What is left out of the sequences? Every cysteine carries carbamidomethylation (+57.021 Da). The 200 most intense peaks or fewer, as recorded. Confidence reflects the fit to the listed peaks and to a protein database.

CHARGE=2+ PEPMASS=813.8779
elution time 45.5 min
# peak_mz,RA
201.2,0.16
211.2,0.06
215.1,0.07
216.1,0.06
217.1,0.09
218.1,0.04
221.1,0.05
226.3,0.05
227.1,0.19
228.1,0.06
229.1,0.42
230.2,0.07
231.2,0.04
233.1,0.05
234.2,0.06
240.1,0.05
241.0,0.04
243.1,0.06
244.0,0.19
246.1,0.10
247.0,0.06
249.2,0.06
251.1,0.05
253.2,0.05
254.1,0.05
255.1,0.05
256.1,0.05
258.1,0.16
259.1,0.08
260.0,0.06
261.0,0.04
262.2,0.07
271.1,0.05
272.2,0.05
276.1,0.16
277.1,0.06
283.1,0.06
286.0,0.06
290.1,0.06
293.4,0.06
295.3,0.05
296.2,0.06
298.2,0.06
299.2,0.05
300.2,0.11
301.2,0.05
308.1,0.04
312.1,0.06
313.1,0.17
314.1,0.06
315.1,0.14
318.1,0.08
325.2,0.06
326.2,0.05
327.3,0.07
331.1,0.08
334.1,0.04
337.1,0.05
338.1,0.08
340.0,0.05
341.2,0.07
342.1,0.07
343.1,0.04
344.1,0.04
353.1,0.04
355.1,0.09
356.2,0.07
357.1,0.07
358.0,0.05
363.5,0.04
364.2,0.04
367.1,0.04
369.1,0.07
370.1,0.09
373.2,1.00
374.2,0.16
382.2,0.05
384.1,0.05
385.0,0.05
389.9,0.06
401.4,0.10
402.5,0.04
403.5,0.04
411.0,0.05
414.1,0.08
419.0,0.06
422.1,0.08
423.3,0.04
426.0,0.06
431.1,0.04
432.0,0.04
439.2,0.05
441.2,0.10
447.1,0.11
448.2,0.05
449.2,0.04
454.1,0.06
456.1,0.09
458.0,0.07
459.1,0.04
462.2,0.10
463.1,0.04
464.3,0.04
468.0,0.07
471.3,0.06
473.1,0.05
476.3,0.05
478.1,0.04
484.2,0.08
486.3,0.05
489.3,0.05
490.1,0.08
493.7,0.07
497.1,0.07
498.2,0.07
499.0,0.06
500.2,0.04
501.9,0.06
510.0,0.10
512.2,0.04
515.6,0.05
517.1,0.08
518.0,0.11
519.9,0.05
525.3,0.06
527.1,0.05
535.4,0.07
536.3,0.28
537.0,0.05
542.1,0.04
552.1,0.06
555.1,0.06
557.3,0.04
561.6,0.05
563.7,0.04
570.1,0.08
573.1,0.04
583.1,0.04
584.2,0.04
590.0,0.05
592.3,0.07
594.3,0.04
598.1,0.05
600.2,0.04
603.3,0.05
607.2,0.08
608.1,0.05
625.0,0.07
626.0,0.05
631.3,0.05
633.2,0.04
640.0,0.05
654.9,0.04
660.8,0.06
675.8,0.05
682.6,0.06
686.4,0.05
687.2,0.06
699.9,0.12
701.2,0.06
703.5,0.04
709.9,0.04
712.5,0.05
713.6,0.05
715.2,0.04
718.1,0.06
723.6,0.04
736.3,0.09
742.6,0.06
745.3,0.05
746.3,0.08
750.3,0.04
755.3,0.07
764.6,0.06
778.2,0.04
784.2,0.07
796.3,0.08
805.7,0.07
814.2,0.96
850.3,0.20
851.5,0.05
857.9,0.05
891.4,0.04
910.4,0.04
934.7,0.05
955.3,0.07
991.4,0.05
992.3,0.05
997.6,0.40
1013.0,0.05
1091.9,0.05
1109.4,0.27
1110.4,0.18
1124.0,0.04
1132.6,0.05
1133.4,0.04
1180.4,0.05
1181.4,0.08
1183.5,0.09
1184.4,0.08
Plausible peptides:
1) LDAGSWFNEAYPEK: 99%
Modified residues: none
Cleavages seen: 9 of 13
Source protein: Glycerophosphodiester phosphodiesterase (glpQ, P37965)
Location: 110-123
Organism: Bacillus subtilis
Stretches of unproven order: L1-D2, G4-S5, E9-A10, E13-K14
Assignments: 276.1 y2; 373.2 y3; 536.3 y4; 736.3 y6; 850.3 y7; 997.6 y8; 1183.5 y9; 699.9 y12++; 229.1 b2; 300.2 b3; 891.4 b8; 258.1 y2-H2O; 201.2 a2; 374.2 y3 isotope; 851.5 y7 isotope; 1184.4 y9 isotope

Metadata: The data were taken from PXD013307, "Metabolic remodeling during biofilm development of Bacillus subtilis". Species of origin: Bacillus subtilis subsp. subtilis NCIB 3610 = ATCC 6051 = DSM 10. Sample details: strain: NCIB 3610; material: pellicle biofilm cells; time: 32 h. The enzyme used for digestion was trypsin. Precursor fragmentation: HCD. Fragment masses are of low resolution, good to about 0.5 m/z.